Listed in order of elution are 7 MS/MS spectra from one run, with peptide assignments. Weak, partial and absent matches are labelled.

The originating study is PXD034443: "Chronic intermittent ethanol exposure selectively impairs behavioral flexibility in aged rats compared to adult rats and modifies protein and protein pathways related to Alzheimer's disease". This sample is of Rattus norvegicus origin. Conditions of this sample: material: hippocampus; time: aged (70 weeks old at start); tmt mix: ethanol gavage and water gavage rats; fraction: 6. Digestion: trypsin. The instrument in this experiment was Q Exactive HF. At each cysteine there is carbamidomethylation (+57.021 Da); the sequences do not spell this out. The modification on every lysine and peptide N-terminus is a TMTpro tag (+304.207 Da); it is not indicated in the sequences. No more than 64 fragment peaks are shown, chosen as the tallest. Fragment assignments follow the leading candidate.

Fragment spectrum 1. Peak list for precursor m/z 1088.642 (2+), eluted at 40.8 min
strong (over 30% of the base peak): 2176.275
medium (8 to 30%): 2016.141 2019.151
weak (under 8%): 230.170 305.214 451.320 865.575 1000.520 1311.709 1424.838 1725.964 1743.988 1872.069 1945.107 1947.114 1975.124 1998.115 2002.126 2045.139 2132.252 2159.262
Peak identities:
2176.275  parent
1311.709  y9
1725.964  b10
865.575  b2
1000.520  y6
451.320  y1
1424.838  b7
305.214  cleaved tag
Proposed peptide: QKPITPETAEK with a sodium ion in place of a proton (+21.982 Da); the site is not settled
Confidence: 40%
Other candidates: anything else (prob. 60%)

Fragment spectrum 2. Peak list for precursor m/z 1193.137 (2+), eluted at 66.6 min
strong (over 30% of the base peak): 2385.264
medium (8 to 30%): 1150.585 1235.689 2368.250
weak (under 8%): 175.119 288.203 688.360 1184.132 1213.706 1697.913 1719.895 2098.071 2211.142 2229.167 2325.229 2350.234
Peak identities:
2385.264  parent
1150.585  y11
1235.689  b5
688.360  b3
1697.913  y13
288.203  y2
2098.071  b14
175.119  y1
2211.142  b15
1184.132  parent-H2O 2+
Proposed peptide: VFDKDGNGYISAAELR plus a sodium ion in place of a proton (+21.982 Da), site not determined
Confidence: 40%
Other candidates: anything else (prob. 60%)

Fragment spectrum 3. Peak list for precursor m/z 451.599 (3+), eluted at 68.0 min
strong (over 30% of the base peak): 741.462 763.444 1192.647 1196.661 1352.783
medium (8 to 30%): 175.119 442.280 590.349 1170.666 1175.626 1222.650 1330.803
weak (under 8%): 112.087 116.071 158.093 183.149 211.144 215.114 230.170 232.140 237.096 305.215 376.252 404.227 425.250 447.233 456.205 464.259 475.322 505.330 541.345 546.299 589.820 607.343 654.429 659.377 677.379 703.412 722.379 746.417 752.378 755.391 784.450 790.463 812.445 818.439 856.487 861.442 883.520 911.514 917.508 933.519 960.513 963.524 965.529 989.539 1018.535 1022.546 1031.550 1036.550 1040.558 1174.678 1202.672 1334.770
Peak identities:
1352.783  parent
741.462  y7
175.119  y1
442.280  y4
960.513  y9-NH3
376.252  b1
425.250  y4-NH3
861.442  y8-NH3
784.450  a5
112.087  immonium R-NH3
654.429  y6
475.322  b2
541.345  y5
911.514  b6
158.093  y1-NH3
232.140  y2
215.114  y2-NH3
812.445  b5
883.520  a6
305.215  cleaved tag
Proposed peptide: AVDSLVPIGR with a sodium ion in place of a proton (+21.982 Da) (unlocalised)
Confidence: 90%
Other candidates: n/a

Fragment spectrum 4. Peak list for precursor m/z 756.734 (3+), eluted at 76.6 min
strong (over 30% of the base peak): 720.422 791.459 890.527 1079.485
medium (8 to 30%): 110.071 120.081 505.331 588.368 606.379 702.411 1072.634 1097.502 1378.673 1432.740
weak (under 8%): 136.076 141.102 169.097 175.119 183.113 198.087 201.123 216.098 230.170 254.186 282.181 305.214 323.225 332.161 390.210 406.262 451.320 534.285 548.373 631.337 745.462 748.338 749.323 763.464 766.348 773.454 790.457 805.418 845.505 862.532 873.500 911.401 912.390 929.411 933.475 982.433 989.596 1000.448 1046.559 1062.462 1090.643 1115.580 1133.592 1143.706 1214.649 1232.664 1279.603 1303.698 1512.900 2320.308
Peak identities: no assignments
Proposed peptide: no peptide assigned

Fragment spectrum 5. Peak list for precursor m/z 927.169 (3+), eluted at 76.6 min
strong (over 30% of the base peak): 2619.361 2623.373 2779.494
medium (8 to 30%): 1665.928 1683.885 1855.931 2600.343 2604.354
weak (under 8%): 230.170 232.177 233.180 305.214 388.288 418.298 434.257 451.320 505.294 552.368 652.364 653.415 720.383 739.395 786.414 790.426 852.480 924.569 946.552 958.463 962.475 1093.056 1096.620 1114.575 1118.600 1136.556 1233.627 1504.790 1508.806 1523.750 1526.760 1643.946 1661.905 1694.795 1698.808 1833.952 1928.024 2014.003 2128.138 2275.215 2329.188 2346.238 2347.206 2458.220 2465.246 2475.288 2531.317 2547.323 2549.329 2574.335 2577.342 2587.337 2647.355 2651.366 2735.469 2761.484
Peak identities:
2779.494  parent
1855.931  b11
1683.885  b9
1665.928  y10
924.569  y6
1114.575  b7
2346.238  y16
434.257  b1
1096.620  y8
451.320  y1
305.214  cleaved tag
653.415  y3
505.294  b2
2128.138  y14
652.364  b3
552.368  y2
739.395  b4
2275.215  y15
2329.188  b16
852.480  b5
1233.627  y9
1928.024  y12
2014.003  b13
Proposed peptide: EAFSLFDKDGDGTITTK and a sodium ion in place of a proton (+21.982 Da), position not fixed by the fragments
Confidence: 90%
Other candidates: n/a

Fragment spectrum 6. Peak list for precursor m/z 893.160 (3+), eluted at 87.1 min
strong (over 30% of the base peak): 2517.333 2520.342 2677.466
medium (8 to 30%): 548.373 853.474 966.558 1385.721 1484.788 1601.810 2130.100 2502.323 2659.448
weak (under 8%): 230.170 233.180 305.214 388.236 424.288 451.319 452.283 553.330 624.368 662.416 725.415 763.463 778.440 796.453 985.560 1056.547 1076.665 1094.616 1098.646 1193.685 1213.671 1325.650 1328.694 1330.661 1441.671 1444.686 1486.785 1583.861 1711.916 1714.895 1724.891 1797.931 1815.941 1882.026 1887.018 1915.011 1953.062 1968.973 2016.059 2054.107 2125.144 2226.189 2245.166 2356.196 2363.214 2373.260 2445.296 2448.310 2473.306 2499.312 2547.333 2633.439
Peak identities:
2677.466  parent
548.373  y2
853.474  b6
1385.721  y10
1601.810  b13
2130.100  b18
1484.788  y11
966.558  b7
1213.671  y8
452.283  b1
2226.189  y19
1815.941  b15
1583.861  y12
1882.026  y15
1711.916  y13
763.463  y4
725.415  b4
305.214  cleaved tag
796.453  b5
624.368  b3
1094.616  b8
2016.059  b17
1915.011  b16
1953.062  y16
553.330  b2
2125.144  y18
1193.685  b9
662.416  y3
2054.107  y17
451.319  y1
1714.895  b14
778.440  b5-H2O
424.288  a1
1076.665  y7
1797.931  b15-H2O
1328.694  y9
1887.018  a16
Proposed peptide: FTATAGIQVVGDDLTVTNPK, carrying a sodium ion in place of a proton (+21.982 Da) at an undetermined site
Confidence: 90%
Other candidates: n/a

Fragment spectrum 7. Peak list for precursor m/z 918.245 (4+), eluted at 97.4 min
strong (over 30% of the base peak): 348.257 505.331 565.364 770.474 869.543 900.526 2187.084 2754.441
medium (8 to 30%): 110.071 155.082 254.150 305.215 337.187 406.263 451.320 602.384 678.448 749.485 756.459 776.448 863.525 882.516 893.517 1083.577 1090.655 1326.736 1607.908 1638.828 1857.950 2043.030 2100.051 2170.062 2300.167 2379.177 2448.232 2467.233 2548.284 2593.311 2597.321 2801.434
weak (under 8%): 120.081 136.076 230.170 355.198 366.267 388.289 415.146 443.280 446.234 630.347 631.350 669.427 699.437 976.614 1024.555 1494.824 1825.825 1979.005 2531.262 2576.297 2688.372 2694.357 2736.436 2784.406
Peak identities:
869.543  b6
505.331  b2
770.474  b5
565.364  y2
2187.084  y18
2100.051  y17
451.320  y1
2801.434  y24
2300.167  y19
678.448  y3
863.525  y5
2548.284  y21
749.485  y4
254.150  internal VPG
2170.062  y18-NH3
155.082  internal PG
2467.233  b22
2043.030  y16
602.384  b3
1857.950  y14
406.263  b1
1090.655  y7
305.215  cleaved tag
120.081  immonium F
355.198  internal PGVT
699.437  b4
2531.262  y21-NH3
2784.406  y24-NH3
2694.357  b24
976.614  y6
Proposed peptide: TVPPAVPGVTFLSGGQSEEEASINLNAINK with a sodium ion in place of a proton (+21.982 Da) (unlocalised)
Confidence: 90%
Other candidates: n/a